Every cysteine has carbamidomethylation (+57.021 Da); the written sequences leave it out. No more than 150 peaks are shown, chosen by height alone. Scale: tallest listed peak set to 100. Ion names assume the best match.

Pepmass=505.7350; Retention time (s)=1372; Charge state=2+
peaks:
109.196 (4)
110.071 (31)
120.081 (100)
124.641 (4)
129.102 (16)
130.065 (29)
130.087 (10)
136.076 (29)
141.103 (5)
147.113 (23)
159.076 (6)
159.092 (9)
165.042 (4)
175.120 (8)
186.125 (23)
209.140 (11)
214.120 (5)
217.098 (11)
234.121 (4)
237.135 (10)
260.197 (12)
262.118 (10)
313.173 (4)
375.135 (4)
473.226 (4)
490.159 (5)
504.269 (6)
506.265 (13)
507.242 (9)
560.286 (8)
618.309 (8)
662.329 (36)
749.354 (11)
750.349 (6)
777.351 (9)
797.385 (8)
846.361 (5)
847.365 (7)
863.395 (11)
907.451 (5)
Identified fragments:
mz,ion
147.113,y1 +K
260.197,y2 +I
618.309,y5 +NDE
749.354,y6 +M
863.395,y7 +N
262.118,b2 +FN
129.102,y1-H2O
130.087,y1-NH3
234.121,a2
490.159,MNDE internal
120.081,F immonium
Likeliest peptide: FNMNDEIK, probability 99%
Modifications: none; Molecular formula: C43H67N11O15S; Calculated mass: 1009.4539 Da; Share of listed intensity explained: 40%; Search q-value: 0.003; Order taken from the database: N4-E6

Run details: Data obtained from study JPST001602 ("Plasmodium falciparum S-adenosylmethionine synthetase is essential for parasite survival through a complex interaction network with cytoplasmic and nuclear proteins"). Sample details: organism: Plasmodium falciparum; strain: NF54; extract: streptavidin pull-down of biotinylated proteins; method: nanoLC-MS/MS Orbitrap Exploris 480 DDA positive mode. Cleavage enzyme: trypsin. Fragmentation was carried out by HCD.